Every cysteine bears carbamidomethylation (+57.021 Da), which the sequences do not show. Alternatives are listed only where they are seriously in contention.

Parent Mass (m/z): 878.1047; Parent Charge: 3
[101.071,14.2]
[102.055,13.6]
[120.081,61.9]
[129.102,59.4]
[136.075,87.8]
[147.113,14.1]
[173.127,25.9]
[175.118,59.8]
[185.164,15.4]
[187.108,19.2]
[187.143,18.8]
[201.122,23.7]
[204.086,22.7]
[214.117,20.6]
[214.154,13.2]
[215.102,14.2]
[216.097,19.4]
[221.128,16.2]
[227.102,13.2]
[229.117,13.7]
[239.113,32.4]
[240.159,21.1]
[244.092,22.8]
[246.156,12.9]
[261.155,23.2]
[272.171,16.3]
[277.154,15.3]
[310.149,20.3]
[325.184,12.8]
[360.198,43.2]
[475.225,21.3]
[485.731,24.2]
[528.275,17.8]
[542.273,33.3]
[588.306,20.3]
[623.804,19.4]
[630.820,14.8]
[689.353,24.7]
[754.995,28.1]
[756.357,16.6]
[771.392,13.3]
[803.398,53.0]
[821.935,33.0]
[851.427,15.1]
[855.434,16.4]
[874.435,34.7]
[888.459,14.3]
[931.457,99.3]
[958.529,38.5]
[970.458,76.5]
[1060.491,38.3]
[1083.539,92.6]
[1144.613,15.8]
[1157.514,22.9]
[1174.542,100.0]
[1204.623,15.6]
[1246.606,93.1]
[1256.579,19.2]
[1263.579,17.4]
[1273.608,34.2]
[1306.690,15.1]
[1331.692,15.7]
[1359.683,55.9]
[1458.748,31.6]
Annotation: 175.12 [y1], 246.16 [y2], 360.20 [y3], 475.23 [y4], 588.31 [y5], 689.35 [y6], 803.40 [y7], 874.44 [y8], 931.46 [y9], 1060.49 [y10], 1174.54 [y11], 1273.61 [y12], 215.10 [b2], 855.43 [b7], 970.46 [b8], 485.73 [b8++], 1083.54 [b9], 542.27 [b9++], 1246.61 [b10], 623.80 [b10++], 1359.68 [b11], 1458.75 [b12], 851.43 [b14++], 1157.51 [y11-NH3], 1256.58 [y12-NH3], 187.11 [a2], 1331.69 [a11], 201.12 [int DI-CO], 214.12 [int VN], 216.10 [int NT], 229.12 [int DI], 244.09 [int EN], 277.15 [int IY], 101.07 [immonium Q], 102.06 [immonium E], 136.08 [immonium Y]
Proposed sequence: DVLRENQDIYLVNEGANTLDNAR
Confidence: 99%
Theoretical neutral mass: 2631.2889 Da
Precursor mass error: +1.3 ppm
Bonds covered: 17 of 22
Precursor neutral mass: 2631.292 Da
Order taken from the database: D1-V2, L3-Q7

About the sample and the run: Digestion protease: trypsin. The instrument used was Q Exactive HF.